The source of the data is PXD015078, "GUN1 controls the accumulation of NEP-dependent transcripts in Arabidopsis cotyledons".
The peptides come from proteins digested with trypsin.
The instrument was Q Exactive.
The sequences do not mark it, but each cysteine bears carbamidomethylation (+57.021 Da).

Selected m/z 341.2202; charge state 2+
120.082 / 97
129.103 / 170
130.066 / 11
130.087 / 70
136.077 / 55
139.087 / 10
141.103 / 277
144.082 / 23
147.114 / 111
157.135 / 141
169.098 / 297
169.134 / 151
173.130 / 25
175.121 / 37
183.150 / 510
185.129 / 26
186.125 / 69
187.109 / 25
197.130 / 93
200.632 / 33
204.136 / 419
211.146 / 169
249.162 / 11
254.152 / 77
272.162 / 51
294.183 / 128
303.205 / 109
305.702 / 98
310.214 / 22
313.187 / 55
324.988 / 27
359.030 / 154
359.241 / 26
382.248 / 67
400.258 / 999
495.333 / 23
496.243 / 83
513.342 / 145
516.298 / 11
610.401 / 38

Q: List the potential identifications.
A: APIPVGK
Estimated confidence: 0.99

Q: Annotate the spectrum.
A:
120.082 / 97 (?)
129.103 / 170 (y1-H2O)
130.066 / 11 (?)
130.087 / 70 (y1-NH3)
136.077 / 55 (?)
139.087 / 10 (?)
141.103 / 277 (a2)
144.082 / 23 (?)
147.114 / 111 (y1)
157.135 / 141 (?)
169.098 / 297 (b2)
169.134 / 151 (PV-CO internal)
173.130 / 25 (?)
175.121 / 37 (?)
183.150 / 510 (PI-CO internal)
185.129 / 26 (?)
186.125 / 69 (y2-H2O)
187.109 / 25 (y2-NH3)
197.130 / 93 (PV internal)
200.632 / 33 (y4²⁺)
204.136 / 419 (y2)
211.146 / 169 (PI internal)
249.162 / 11 (?)
254.152 / 77 (PVG internal)
272.162 / 51 (?)
294.183 / 128 (?)
303.205 / 109 (y3)
305.702 / 98 (y6²⁺)
310.214 / 22 (IPV internal)
313.187 / 55 (?)
324.988 / 27 (?)
359.030 / 154 (?)
359.241 / 26 (?)
382.248 / 67 (y4-H2O)
400.258 / 999 (y4)
495.333 / 23 (?)
496.243 / 83 (?)
513.342 / 145 (y5)
516.298 / 11 (?)
610.401 / 38 (y6)

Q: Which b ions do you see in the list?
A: b2.

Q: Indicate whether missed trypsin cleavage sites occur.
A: None were missed.

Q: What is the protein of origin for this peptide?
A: Ferredoxin-dependent glutamate synthase 1, chloroplastic/mitochondrial (GLU1, Q9ZNZ7), residues 954 to 960; it is shared, with other genes numbering 3.